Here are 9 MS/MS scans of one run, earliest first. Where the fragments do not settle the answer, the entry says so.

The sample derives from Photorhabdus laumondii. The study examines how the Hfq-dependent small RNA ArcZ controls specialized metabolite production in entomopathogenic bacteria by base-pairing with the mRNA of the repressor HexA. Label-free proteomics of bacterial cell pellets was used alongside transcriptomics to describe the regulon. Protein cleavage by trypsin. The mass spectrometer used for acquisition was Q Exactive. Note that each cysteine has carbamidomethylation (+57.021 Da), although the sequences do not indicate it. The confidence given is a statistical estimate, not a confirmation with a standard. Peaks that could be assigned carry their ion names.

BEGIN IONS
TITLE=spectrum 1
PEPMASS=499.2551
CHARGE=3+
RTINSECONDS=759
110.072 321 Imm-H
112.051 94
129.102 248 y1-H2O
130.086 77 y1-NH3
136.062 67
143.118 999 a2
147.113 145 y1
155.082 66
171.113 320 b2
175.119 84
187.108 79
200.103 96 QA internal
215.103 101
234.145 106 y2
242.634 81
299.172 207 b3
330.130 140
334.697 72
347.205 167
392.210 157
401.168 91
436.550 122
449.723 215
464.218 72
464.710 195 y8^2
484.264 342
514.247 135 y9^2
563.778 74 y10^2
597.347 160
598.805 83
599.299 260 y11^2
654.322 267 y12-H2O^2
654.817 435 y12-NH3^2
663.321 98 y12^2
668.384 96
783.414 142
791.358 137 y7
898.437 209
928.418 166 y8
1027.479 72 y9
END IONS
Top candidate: AVQAVVHQN(deam)ENASK - about even, 45%; AVQAVVHQNEN(deam)ASK - about even, 40%; AVQAVVHQ(deam)NENASK - less likely, 15%

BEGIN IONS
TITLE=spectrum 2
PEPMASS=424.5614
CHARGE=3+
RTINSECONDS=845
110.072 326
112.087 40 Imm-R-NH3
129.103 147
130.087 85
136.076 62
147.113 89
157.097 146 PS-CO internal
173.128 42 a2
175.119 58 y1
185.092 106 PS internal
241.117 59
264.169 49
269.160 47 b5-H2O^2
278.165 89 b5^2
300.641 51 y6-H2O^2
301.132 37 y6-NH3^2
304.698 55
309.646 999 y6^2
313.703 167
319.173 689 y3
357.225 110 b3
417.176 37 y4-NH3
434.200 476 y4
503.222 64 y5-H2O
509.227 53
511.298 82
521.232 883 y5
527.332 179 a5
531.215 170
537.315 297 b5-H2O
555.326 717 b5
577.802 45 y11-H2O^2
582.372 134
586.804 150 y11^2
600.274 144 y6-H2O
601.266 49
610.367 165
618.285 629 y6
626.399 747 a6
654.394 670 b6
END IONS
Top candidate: VTRPTVPSN(deam)SGR - highly likely, 90%
Modified residues: deamidation on N9 | Theoretical neutral mass: 1270.6630 Da | Order not shown by the fragments: T2-R3, P4-T5, S10-G11

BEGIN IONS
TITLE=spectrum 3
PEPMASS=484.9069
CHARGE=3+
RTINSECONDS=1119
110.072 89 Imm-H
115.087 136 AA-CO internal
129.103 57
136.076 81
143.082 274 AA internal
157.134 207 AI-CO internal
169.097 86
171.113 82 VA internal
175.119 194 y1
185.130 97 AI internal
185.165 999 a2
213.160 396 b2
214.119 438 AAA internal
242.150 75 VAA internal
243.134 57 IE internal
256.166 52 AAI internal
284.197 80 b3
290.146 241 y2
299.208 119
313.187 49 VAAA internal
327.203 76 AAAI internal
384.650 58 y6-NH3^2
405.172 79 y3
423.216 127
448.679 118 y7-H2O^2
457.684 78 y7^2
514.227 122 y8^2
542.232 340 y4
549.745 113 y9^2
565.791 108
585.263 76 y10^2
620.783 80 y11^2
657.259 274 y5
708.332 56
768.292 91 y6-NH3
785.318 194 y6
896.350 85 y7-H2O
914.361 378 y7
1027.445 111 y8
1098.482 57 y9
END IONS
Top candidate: IVAAAIEQN(deam)HDDR - almost certain, 99%
Modified residues: deamidation on N9 | Theoretical neutral mass: 1451.7005 Da | Order not shown by the fragments: I1-V2

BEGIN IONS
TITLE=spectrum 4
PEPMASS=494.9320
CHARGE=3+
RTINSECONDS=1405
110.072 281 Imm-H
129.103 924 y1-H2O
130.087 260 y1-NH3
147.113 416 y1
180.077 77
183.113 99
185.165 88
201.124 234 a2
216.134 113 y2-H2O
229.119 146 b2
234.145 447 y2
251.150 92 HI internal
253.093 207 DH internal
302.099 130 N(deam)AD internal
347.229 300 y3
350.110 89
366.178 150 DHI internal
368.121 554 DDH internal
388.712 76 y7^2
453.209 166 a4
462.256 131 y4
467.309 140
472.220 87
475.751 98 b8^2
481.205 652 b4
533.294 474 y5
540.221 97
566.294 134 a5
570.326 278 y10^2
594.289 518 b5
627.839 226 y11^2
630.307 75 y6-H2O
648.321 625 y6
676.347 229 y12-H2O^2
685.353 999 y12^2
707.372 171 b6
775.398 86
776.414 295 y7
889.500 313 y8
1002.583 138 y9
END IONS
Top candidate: IDDHIIKN(deam)ADLSK - almost certain, 99%
Modified residues: deamidation on N8 | Theoretical neutral mass: 1481.7726 Da | Order not shown by the fragments: none

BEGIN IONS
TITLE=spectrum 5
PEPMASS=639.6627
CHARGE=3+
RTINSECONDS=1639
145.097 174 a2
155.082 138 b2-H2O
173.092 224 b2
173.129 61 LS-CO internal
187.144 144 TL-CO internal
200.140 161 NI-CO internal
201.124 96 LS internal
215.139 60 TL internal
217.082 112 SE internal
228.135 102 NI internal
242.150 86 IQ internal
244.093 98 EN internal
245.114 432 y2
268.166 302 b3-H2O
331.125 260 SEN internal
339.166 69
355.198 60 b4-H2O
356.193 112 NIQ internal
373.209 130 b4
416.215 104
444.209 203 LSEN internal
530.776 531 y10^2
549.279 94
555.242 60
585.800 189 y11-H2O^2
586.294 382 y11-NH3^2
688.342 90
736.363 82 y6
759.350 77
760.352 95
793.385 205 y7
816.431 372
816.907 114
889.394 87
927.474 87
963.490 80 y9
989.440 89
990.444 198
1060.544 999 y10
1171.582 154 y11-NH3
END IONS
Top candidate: ATLSENIQPGIGPHEKPE - highly likely, 90%
Modified residues: none | Theoretical neutral mass: 1915.9640 Da | Order not shown by the fragments: A1-T2, L3-S4, E5-Q8, G10-I11, P13-K16, P17-E18

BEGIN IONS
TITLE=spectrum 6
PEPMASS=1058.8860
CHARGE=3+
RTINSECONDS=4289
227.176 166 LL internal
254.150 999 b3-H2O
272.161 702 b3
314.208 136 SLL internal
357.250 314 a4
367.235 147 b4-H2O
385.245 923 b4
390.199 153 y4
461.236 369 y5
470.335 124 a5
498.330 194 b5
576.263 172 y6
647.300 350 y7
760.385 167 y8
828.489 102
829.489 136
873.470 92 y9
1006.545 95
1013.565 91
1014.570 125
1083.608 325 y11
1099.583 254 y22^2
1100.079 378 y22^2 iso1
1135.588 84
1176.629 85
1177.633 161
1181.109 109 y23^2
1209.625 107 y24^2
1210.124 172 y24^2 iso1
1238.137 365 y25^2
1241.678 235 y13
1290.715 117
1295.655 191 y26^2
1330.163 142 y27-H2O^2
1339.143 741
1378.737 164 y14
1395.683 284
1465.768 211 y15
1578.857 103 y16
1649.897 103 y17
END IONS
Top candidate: ASLLISN(deam)GGYGTINYALSHGTPLLIADAGEGK - almost certain, 98%
Modified residues: deamidation on N7 | Theoretical neutral mass: 3173.6245 Da | Order not shown by the fragments: A1-L3, G11-Y15, G20-T21, P22-L23, G29-K32

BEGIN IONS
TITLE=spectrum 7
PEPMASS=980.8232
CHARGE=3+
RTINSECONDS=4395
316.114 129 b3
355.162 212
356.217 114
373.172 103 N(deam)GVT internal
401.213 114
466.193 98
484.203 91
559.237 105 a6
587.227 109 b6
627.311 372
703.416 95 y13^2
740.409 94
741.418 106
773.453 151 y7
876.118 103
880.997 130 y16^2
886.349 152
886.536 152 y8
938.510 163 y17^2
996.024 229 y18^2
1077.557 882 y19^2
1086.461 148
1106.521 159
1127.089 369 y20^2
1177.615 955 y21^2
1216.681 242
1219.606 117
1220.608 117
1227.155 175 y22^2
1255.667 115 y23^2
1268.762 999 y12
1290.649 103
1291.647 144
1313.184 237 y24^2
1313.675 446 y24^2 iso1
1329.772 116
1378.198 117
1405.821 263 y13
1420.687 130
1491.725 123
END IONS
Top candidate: GEEN(deam)GVTVYDDFAHHPTAILATLEALR - highly likely, 85%; GEENGVTVYDDFAHHPTAILATLEALR selected as M+1 - less likely, 5%
Modified residues: deamidation on N4 | Theoretical neutral mass: 2939.4301 Da | Order not shown by the fragments: G1-E3, F12-H14, P16-I19, A21-R27

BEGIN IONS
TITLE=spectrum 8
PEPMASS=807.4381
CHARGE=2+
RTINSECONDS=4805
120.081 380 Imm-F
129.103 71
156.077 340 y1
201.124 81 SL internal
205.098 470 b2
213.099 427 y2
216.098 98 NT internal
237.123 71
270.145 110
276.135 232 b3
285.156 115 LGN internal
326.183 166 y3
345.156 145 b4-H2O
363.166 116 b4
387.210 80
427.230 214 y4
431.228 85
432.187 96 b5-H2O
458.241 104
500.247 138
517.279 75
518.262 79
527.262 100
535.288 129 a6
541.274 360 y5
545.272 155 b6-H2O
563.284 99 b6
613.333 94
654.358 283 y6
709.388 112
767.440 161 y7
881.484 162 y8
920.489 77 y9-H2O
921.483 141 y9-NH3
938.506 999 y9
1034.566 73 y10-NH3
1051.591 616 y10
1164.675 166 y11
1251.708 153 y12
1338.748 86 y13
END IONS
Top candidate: FGASSLLGNLLNTLGH - almost certain, 99%
Modified residues: none | Theoretical neutral mass: 1612.8573 Da | Order not shown by the fragments: F1-G2

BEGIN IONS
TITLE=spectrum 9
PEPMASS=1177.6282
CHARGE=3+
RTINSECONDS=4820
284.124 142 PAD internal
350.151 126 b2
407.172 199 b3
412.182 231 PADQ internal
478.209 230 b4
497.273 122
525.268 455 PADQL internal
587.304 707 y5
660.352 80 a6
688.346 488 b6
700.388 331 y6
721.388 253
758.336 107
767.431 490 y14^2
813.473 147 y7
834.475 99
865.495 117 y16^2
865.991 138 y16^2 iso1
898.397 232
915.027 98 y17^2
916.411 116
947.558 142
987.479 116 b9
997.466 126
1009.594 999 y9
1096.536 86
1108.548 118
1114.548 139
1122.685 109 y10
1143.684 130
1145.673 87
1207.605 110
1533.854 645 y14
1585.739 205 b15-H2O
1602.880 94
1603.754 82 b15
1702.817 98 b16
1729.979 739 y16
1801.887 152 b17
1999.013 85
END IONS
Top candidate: YWGAPIPMATLEN(deam)GTVVPVPADQLPVILPEDVK - more likely than not, 65%; YWGAPIPMATLENGTVVPVPADQLPVILPEDVK selected as M+1 - less likely, 15%